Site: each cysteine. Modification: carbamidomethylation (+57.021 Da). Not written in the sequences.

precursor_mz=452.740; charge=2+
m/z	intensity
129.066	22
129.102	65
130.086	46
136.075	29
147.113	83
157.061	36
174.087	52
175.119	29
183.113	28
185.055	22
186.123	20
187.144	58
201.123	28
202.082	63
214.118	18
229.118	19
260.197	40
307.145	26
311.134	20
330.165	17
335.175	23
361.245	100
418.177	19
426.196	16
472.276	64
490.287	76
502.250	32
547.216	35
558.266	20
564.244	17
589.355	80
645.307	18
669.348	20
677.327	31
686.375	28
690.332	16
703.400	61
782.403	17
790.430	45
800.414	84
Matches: {"NSNVETLK": 0.99}
PTMs: none
Chemical formula: C37H65N11O15
Explained intensity: 61%
Taxon: Homo sapiens
Observed mass: 903.465 Da
Stretches of unproven order: none
Matched peaks:
129.066	22	?
129.102	65	y1-H2O+
130.086	46	y1-NH3+
136.075	29	?
147.113	83	y1+
157.061	36	?
174.087	52	a2+
175.119	29	?
183.113	28	?
185.055	22	b2-NH3+
186.123	20	internal NV-CO
187.144	58	?
201.123	28	internal VE-CO
202.082	63	b2+
214.118	18	internal NV
229.118	19	internal VE
260.197	40	y2+
307.145	26	?
311.134	20	?
330.165	17	internal VET
335.175	23	?
361.245	100	y3+
418.177	19	?
426.196	16	?
472.276	64	y4-H2O+
490.287	76	y4+
502.250	32	?
547.216	35	?
558.266	20	?
564.244	17	?
589.355	80	y5+
645.307	18	?
669.348	20	?
677.327	31	?
686.375	28	y6-NH3+
690.332	16	?
703.400	61	y6+
782.403	17	?
790.430	45	y7+
800.414	84	?

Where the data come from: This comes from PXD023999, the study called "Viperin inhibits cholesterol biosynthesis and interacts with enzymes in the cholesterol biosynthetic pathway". Origin (species): Homo sapiens. The study asks how the antiviral protein viperin affects cholesterol biosynthesis and which proteins it binds. FLAG-tagged viperin or empty vector was expressed in HEK293T cells, and anti-FLAG immunoprecipitates were analysed by label-free proteomics in triplicate to define the viperin interactome. Conditions of this sample: strain: HEK293T; material: cells; genotype: 3x-FLAG empty vector; treatment: anti-FLAG pull-down; extract: anti-FLAG immunoprecipitation. The proteins underwent trypsin digestion. The instrument was Orbitrap Fusion, and the fragmentation method was HCD.